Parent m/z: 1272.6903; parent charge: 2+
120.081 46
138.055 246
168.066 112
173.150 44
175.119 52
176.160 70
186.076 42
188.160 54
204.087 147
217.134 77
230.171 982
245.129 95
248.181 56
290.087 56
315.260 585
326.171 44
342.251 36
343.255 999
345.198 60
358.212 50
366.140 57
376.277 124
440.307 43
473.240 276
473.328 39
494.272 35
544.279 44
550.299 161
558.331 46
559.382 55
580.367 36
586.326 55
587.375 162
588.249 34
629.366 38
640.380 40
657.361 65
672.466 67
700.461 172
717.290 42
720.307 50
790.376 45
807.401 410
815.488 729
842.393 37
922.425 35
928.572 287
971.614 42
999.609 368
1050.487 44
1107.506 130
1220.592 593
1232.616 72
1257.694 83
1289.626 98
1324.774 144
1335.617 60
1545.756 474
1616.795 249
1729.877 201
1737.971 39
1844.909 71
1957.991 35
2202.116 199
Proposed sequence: (tmt)-LPFLDIAPLDIGGADQEFRVE (prob. 0.90)
PTMs: a TMT 6/10/11-plex tag on the N-terminus
Monoisotopic mass: 2543.3474 Da
Error: +7.3 ppm
Cleavages seen: 14 of 20
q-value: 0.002
Protein match: Collagen alpha-2(I) chain (Col1a2, Q01149)
Taxon: Mus musculus
Observed mass: 2543.366 Da
Specificity: one end was not made by the enzyme
Residues whose order the peaks leave open: P8-L9, G13-A14, Q16-E17, F18-E21
Assignments:
120.081 46 imm(F)
138.055 246 none
168.066 112 none
173.150 44 none
175.119 52 none
176.160 70 none
186.076 42 none
188.160 54 none
204.087 147 none
217.134 77 internal-PF-CO
230.171 982 tag ion
245.129 95 internal-PF
248.181 56 none
290.087 56 none
315.260 585 a1
326.171 44 internal-PLD
342.251 36 none
343.255 999 b1
345.198 60 none
358.212 50 internal-PFL
366.140 57 none
376.277 124 none
440.307 43 b2
473.240 276 internal-PFLD
473.328 39 none
494.272 35 none
544.279 44 none
550.299 161 y4
558.331 46 none
559.382 55 a3
580.367 36 none
586.326 55 internal-PFLDI
587.375 162 b3
588.249 34 none
629.366 38 none
640.380 40 none
657.361 65 internal-PFLDIA
672.466 67 a4
700.461 172 b4
717.290 42 none
720.307 50 none
790.376 45 y6-NH3
807.401 410 y6
815.488 729 b5
842.393 37 none
922.425 35 y7
928.572 287 b6
971.614 42 a7
999.609 368 b7
1050.487 44 y9
1107.506 130 y10
1220.592 593 y11
1232.616 72 none
1257.694 83 none
1289.626 98 none
1324.774 144 b10
1335.617 60 y12
1545.756 474 y14
1616.795 249 y15
1729.877 201 y16
1737.971 39 b15
1844.909 71 y17
1957.991 35 y18
2202.116 199 y20

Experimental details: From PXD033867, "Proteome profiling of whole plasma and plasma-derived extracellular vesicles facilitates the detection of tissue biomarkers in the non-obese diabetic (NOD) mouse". Sample organism: Mus musculus. Recorded for this sample: strain: NOD; fraction: HiRIEF fraction 02. Peptides were generated by digestion with trypsin. These are HCD spectra acquired on Q Exactive HF.